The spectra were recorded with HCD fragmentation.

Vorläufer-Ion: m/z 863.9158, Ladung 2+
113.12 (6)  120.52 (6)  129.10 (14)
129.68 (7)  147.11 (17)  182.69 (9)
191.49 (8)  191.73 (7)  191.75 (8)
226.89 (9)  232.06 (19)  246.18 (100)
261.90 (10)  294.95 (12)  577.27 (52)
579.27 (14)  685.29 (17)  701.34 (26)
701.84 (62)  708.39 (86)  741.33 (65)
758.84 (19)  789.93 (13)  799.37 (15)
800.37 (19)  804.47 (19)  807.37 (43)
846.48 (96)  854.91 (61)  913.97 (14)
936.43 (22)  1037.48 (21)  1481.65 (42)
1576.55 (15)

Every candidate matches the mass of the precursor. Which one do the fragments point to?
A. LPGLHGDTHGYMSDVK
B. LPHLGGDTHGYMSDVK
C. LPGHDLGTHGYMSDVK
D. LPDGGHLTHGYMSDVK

D

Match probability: 0.99
Peak identities:
- y1-H2O, 129.10
- y1, 147.11
- y2, 246.18
- b6, 577.27
- y5, 579.27
- y13^2, 701.34
- b14^2, 741.33
- y14^2, 758.84
- y7, 799.37
- y15^2, 807.37
- precursor-H2O^2, 854.91
- y8, 936.43
- y9, 1037.48
- b14, 1481.65